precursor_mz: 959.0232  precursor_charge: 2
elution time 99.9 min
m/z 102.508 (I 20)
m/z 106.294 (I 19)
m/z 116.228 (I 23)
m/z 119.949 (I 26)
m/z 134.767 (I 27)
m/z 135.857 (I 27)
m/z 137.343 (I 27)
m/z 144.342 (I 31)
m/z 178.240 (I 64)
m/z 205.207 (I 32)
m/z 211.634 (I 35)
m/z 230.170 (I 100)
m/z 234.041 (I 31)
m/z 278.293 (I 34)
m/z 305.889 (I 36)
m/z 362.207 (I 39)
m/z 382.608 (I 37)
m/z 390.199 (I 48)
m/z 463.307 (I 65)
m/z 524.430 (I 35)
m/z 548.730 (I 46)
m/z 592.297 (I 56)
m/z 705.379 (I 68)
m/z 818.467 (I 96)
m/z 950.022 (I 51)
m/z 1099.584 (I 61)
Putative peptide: (tmt)-C(cam)TTLISSEGYISK(tmt)
How sure: good
Mods: a TMT 6/10/11-plex tag on the N-terminus, carbamidomethylation on C1 and a TMT 6/10/11-plex tag on K13
Calculated mass: 1916.0331 Da
Error: -0.6 ppm
Explained intensity: 51%
Bonds covered: 5 of 12
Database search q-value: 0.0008
Protein: Polymeric immunoglobulin receptor (PIGR, A0ABI7W8F2)
Residues: 64-76
Taxon: Felis catus
Observed mass: 1916.032 Da
Fragment matches:
230.170  tag ion
362.207  a1
390.199  b1
463.307  y2
592.297  b3
705.379  b4
818.467  b5
950.022  p-H2O 2+
1099.584  y8

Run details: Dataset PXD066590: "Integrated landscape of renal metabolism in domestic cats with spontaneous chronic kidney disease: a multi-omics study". The sample was sourced from Felis catus. Recorded for this sample: material: kidney medulla. The digest was prepared with trypsin. Instrument | Orbitrap Fusion Lumos.